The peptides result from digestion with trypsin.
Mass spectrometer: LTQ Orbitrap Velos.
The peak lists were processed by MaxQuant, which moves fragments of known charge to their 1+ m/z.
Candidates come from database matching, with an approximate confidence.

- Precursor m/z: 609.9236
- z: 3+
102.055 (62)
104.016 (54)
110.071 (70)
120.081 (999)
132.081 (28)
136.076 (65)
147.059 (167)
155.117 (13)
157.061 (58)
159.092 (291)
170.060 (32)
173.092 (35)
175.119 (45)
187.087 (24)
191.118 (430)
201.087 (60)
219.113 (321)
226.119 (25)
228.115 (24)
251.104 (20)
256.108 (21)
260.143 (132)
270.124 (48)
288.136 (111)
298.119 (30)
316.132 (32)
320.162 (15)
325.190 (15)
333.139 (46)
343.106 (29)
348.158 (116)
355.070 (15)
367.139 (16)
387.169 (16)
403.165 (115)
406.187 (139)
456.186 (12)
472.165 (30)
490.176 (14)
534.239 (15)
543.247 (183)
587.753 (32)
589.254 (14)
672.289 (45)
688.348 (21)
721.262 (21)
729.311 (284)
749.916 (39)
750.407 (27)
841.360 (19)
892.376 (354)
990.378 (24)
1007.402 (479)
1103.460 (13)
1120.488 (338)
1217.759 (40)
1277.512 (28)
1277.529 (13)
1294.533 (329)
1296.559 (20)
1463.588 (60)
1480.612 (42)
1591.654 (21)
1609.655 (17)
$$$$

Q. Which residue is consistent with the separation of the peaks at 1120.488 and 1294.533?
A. The spacing of 174.045 matches cysteine (C) with propionamide, whose residue mass is 174.046.

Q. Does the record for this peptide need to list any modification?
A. Yes, the peptide is modified: propionamide on C5 and propionamide on C13.

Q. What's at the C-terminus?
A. Arginine (R).

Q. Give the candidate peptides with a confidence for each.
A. FAEWC[+71.0371]LDYGEHGC[+71.0371]R (high)

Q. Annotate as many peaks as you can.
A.
175.119 y1
406.187 y3
543.247 y4
672.289 y5
729.311 y6
892.376 y7
1007.402 y8
1120.488 y9
1294.533 y10
1480.612 y11
1609.655 y12
219.113 b2
348.158 b3
534.239 b4
990.378 y8-NH3
1103.460 y9-NH3
1277.512 y10-NH3
1463.588 y11-NH3
1591.654 y12-H2O
191.118 a2
320.162 a3
173.092 int(AE-CO)
201.087 int(AE)
260.143 int(C[+71.0371]L-CO)
288.136 int(C[+71.0371]L)
298.119 int(EW-H2O)
316.132 int(EW)
387.169 int(AEW)
403.165 int(C[+71.0371]LD)
472.165 int(EWC[+71.0371]-H2O)
490.176 int(EWC[+71.0371])
102.055 immonium E
110.071 immonium H
120.081 immonium F
136.076 immonium Y
159.092 immonium W